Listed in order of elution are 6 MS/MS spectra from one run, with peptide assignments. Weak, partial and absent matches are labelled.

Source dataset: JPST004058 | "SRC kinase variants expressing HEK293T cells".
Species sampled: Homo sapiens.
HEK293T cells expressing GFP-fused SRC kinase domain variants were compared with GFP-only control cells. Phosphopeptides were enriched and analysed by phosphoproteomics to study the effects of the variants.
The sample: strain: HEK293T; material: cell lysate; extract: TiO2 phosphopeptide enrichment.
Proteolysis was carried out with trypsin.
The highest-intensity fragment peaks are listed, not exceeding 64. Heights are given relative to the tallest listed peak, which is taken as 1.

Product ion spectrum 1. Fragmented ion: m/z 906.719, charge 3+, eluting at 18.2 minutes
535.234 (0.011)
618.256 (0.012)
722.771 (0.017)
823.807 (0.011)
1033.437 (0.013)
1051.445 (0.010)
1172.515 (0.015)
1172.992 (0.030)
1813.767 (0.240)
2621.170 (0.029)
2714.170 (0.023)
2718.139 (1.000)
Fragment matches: 618.256 b5, 2718.139 prec
Leading candidate: M(+15.99)QVDQEEPHVEEQQQQT(+79.97)PAENK
Match probability: 60%

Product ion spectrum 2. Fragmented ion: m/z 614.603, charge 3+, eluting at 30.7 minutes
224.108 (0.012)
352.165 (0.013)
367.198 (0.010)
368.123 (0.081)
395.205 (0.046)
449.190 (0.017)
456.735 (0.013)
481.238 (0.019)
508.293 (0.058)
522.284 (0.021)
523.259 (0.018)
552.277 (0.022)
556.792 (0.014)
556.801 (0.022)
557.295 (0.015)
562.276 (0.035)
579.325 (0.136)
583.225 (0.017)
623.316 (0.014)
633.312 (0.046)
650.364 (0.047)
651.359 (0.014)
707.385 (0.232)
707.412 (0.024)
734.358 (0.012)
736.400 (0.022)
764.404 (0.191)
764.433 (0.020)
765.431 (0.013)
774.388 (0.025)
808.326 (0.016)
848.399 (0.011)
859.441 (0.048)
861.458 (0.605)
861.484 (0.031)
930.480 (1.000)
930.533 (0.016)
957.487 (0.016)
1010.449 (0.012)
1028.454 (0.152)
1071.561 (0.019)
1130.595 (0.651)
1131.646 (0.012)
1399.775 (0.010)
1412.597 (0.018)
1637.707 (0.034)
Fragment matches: 449.190 y3 +NC(+57.02)R, 562.276 y4 +I, 633.312 y5 +A, 734.358 y6 +T, 848.399 y7 +N, 481.238 y8 2+ +L, 1412.597 y11-H2O, 1637.707 y13-H2O
Leading candidate: DAPQPY(+79.97)ELNTAINC(+57.02)R
Match probability: 90%

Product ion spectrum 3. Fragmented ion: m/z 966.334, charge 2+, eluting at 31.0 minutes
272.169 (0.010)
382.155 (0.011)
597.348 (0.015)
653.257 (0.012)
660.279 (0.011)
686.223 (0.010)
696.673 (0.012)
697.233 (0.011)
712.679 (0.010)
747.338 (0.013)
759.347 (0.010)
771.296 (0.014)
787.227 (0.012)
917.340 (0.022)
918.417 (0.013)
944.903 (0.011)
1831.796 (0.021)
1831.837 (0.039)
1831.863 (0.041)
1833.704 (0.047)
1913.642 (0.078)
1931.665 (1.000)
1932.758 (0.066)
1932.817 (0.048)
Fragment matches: 660.279 y4, 917.340 prec-H3PO4 2+, 1931.665 prec
Leading candidate: KDDYEY(+79.97)C(+57.02)MSEY(+79.97)LR
Match probability: 20%
Other candidates: KDDY(+79.97)EYC(+57.02)MSEY(+79.97)LR 15%; KDDYEYC(+57.02)MS(+79.97)EY(+79.97)LR 10%
Positional isomers that this scan does not fully resolve.

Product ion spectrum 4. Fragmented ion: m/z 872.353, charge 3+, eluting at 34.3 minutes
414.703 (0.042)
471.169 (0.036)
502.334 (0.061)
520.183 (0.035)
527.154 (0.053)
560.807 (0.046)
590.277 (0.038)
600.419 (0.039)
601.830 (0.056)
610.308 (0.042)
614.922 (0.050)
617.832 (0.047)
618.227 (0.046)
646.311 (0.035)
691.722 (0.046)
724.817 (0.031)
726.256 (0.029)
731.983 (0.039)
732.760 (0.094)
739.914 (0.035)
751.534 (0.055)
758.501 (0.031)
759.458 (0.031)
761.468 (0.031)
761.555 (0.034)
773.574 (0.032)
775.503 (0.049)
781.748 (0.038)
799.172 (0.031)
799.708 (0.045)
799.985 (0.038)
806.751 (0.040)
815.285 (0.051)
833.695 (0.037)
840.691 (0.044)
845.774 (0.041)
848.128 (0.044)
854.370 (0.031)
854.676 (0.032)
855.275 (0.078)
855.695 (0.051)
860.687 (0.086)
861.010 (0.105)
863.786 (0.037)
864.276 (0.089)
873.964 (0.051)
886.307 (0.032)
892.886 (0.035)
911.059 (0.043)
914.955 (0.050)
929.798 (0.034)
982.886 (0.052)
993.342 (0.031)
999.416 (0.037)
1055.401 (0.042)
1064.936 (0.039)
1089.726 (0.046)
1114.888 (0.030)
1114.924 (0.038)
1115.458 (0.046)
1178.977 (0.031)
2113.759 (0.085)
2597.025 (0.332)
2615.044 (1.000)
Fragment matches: 502.334 y4, 999.416 y16 2+, 1178.977 y19 2+ +TEE, 618.227 b5, 863.786 b14 2+, 993.342 b16 2+ +MQ, 1055.401 y17-NH3 2+, 471.169 b4-H2O, 855.275 b14-NH3 2+, 2615.044 prec
Leading candidate: EETEENSHC(+57.02)DANT(+79.97)EMQQILTR
Match probability: 45%
Other candidates: EETEENS(+79.97)HC(+57.02)DANTEMQQILTR 45%
Positional isomers that this scan does not fully resolve.

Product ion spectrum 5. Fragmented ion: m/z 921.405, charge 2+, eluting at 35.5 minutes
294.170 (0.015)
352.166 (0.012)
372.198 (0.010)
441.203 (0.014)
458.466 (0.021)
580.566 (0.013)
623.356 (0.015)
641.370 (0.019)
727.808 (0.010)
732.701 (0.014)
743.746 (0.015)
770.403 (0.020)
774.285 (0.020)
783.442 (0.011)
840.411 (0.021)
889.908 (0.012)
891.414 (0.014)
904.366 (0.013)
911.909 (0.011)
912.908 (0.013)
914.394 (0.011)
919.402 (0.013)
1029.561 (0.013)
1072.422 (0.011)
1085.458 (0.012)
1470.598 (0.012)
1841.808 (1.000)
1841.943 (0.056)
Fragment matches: 1072.422 y8, 1470.598 y12, 641.370 b6, 770.403 b7 +E, 623.356 b6-H2O, 912.908 prec-NH3 2+, 1841.808 prec
Leading candidate: KNEGVIEFVSY(+79.97)SDM(+15.99)K
Match probability: 25%
Other candidates: KNEGVIEFVS(+79.97)YSDM(+15.99)K 15%; KNEGVIEFVSYS(+79.97)DM(+15.99)K 15%
Positional isomers that this scan does not fully resolve.

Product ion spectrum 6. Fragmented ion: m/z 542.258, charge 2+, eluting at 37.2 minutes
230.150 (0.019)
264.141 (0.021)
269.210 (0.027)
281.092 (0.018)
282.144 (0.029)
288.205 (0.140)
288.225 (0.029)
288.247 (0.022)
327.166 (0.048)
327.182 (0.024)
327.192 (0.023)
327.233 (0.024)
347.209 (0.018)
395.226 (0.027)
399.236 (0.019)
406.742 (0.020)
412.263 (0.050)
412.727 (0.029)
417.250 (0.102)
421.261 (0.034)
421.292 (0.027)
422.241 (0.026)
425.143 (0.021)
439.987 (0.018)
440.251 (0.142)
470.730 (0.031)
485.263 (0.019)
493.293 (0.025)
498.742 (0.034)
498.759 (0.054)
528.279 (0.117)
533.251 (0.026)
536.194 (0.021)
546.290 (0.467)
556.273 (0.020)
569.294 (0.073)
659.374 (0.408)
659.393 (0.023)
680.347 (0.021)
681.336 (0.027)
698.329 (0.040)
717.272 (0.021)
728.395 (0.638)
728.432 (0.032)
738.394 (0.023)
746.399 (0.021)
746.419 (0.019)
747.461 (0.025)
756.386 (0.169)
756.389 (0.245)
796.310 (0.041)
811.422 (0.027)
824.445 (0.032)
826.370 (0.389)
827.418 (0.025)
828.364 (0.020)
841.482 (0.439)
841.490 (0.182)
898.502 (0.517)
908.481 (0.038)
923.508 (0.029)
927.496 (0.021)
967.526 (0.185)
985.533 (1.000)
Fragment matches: 288.205 y2 +LR, 417.250 y3 +E, 546.290 y4 +E, 659.374 y5 +L, 826.370 y6 +S(+79.97), 498.742 y8 2+ +GL, 425.143 b4, 796.310 b7 +LEE, 399.236 y3-H2O, 528.279 y4-H2O, 728.395 y6-H3PO4, 841.482 y7-H3PO4, 898.502 y8-H3PO4, 327.166 b4-H3PO4, 440.251 b5-H3PO4, 569.294 b6-H3PO4, 698.329 b7-H3PO4, 811.422 b8-H3PO4, 230.150 a3, 533.251 prec-H2O 2+, 281.092 internal-LS(+79.97), 485.263 internal-LEEL
Leading candidate: SGLS(+79.97)LEELR
Match probability: 99%